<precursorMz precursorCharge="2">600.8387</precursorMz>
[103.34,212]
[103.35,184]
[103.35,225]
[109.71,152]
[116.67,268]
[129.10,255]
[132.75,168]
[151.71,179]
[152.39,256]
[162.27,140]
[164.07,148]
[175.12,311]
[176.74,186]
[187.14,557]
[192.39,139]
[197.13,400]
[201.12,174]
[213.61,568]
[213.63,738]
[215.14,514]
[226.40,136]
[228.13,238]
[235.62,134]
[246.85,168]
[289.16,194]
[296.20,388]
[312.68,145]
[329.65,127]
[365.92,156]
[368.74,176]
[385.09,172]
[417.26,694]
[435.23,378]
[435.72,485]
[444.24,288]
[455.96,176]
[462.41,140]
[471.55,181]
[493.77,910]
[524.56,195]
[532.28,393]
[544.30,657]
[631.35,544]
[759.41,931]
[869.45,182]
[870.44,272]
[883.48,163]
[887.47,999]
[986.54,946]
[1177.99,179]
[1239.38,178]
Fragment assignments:
y1 +R	175.12
y2 +N	289.16
y3 +K	417.26
y4 +D	532.28
y5 +V	631.35
y6 +Q	759.41
y7 +Q	887.47
y7++	444.24
y8 +V	986.54
y8++	493.77
y9++ +T	544.30
b2 +IT	215.14
y7-H2O	869.45
y7-NH3	870.44
y7-H2O++	435.23
y7-NH3++	435.72
b2-H2O	197.13
b3-H2O	296.20
a2	187.14
TV internal	201.12
VQ internal	228.13
Best hit: ITVQQVDKNR (confidence 99%)
Mods: none
Chemical formula: C50H89N17O17
Share of listed intensity explained: 63%
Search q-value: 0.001
Precursor neutral mass: 1199.663 Da

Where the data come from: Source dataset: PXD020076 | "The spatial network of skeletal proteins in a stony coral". Sample: Stylophora pistillata. Sample details: material: skeleton (cleaned skeletal powder); treatment: BS3 cross-linking; extract: EDTA-soluble skeletal organic matrix. Digestion: trypsin. Recorded on Q Exactive HF.